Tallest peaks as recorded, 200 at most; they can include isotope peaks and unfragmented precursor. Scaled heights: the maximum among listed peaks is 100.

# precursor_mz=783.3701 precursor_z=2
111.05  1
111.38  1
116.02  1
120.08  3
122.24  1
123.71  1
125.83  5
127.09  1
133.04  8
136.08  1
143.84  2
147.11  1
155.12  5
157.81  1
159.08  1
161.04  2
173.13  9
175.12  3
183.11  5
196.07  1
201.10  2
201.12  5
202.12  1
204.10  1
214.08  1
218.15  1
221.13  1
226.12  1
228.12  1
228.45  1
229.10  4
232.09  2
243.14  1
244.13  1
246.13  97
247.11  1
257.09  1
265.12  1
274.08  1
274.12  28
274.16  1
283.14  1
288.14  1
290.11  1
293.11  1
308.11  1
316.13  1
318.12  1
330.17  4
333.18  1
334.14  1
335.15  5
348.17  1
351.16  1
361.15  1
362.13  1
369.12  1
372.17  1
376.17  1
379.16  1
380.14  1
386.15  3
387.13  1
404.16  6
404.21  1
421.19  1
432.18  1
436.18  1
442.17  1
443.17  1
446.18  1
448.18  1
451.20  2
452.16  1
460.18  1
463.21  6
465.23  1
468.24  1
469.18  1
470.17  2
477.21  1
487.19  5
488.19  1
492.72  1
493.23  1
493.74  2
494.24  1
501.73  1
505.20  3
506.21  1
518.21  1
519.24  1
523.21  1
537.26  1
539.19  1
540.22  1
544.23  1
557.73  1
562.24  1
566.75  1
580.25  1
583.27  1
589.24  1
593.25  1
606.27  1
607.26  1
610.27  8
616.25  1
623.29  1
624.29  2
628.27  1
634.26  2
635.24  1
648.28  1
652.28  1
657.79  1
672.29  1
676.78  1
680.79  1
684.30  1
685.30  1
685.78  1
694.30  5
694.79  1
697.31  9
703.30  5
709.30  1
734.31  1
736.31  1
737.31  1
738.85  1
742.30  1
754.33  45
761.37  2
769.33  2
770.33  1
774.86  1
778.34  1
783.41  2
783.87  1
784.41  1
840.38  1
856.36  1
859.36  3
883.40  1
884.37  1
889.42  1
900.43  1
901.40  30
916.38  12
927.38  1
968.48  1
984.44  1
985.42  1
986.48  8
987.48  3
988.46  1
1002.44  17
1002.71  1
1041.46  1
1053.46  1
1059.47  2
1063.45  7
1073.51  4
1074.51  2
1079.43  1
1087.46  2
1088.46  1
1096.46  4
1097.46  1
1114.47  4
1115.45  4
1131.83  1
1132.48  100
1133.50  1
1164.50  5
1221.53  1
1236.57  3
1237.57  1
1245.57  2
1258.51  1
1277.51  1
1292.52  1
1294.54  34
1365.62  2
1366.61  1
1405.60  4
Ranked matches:
  SIEYSPQLEDAN(deam)AK, 0.75
Peak identities:
- immonium Y, 136.08
- y1, 147.11
- a2, 173.13
- b2-H2O, 183.11
- b2, 201.12
- b2 isotope, 202.12
- y2, 218.15
- b3, 330.17
- y3, 333.18
- y4, 404.21
- a4, 465.23
- b4, 493.23
- y9++, 493.74
- y9++ isotope, 494.24
- y5, 519.24
- y10++, 537.26
- y11-NH3++, 610.27
- y6, 648.28
- y7, 761.37
- prec-NH3++, 774.86
- y8, 889.42
- y9-H2O, 968.48
- y9, 986.48
- y9 isotope, 987.48
- y10, 1073.51
- y10 isotope, 1074.51
- y11, 1236.57
- y11 isotope, 1237.57
- y12, 1365.62
- y12 isotope, 1366.61

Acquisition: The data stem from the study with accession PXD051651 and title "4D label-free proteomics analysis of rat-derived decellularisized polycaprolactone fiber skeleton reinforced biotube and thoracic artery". Derived from Rattus norvegicus. The sample: material: decellularized polycaprolactone fiber reinforced biotube. Peptides were generated by digestion with trypsin. Spectra were acquired by HCD fragmentation; the instrument was Orbitrap Fusion.